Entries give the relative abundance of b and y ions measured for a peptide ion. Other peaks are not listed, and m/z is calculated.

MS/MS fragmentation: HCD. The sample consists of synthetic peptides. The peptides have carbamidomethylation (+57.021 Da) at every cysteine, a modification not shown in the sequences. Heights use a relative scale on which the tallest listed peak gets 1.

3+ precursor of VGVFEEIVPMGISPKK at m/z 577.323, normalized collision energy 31
147.113[0.030] y1
157.097[0.070] b2
256.166[0.070] b3
372.261[0.110] y3
403.234[0.010] b4
429.249[0.450] y8²⁺
459.293[0.110] y4
478.784[0.030] y9²⁺
532.277[0.020] b5
572.377[0.020] y5
599.847[0.020] y11²⁺
629.398[0.270] y6
661.319[0.180] b6
664.368[0.030] y12²⁺
737.902[0.060] y13²⁺
760.439[0.160] y7
774.403[0.220] b7
815.947[0.040] y15²⁺
857.491[1.000] y8
873.472[0.040] b8
956.560[0.130] y9
1069.644[0.050] y10
1198.686[0.040] y11
1327.729[0.010] y12

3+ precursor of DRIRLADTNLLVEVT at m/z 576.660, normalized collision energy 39
120.066[0.240] y1
219.134[0.100] y2
272.135[0.020] b2
363.224[0.050] b6²⁺
420.738[0.420] b7²⁺
471.262[0.050] b8²⁺
528.283[0.820] b9²⁺
541.320[0.020] b4
584.825[1.000] b10²⁺
641.367[1.000] b11²⁺
690.902[0.270] b12²⁺
725.442[0.010] b6
755.423[0.290] b13²⁺
840.469[0.020] b7
1055.559[0.030] b9
1168.643[0.030] b10
1281.727[0.010] b11

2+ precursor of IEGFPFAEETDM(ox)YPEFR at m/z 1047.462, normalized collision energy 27
175.119[0.050] y1
243.134[0.200] b2
300.155[0.310] b3
322.187[0.070] y2
447.224[0.110] b4
548.283[0.240] y4
691.345[0.040] b6
711.346[0.110] y5
762.382[0.020] b7
824.353[1.000] y13²⁺
858.381[0.090] y6
897.888[0.080] y14²⁺
926.398[0.040] y15²⁺
973.408[0.060] y7
990.920[0.010] y16²⁺
1074.456[0.130] y8
1203.499[0.140] y9
1332.541[0.180] y10
1403.578[0.160] y11
1550.647[0.060] y12
1647.700[0.460] y13
1851.789[0.010] y15